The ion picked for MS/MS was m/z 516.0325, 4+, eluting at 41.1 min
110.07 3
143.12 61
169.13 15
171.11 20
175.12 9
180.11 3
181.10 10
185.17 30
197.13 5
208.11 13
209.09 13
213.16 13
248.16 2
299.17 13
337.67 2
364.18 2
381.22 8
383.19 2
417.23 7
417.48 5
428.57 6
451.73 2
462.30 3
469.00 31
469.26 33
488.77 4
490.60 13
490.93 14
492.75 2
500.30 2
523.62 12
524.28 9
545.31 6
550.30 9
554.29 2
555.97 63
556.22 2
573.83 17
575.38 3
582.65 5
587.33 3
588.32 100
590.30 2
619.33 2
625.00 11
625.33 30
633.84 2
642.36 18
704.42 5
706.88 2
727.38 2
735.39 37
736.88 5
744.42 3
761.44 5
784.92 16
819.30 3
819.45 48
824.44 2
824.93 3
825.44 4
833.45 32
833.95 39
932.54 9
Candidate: GIQPPVGEHGLNTPFSVRR
Confidence: 99%
Alternative assignments: nothing close
Mods: none
Elemental formula: C91H145N29O26
Intensity explained: 62%
Observed mass: 2060.101 Da
Fragment ions: 588.32 (y16+++), 555.97 (y15+++), 143.12 (a2), 833.95 (y15++ 13C), 735.39 (y13++), 833.45 (y15++), 171.11 (b2), 642.36 (y11++), 573.83 (y10++), 784.92 (y14++), 169.13 (PV-CO internal), 490.93 (y13+++ 13C), 490.60 (y13+++), 299.17 (b3), 523.62 (y14+++), 175.12 (y1), 381.22 (y6++), 428.57 (y11+++), 197.13 (PV internal), 761.44 (y6), 825.44 (y15-NH3++ 13C), 488.77 (y8++), 824.93 (y15-NH3++), 110.07 (imm H), 744.42 (y6-NH3), 706.88 (y12++), 824.44 (y15-H2O++), 633.84 (y11-NH3++), 500.30 (y4-NH3), 383.19 (PVGE internal)

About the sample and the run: The analysed material came from Homo sapiens. Dissociation method: HCD.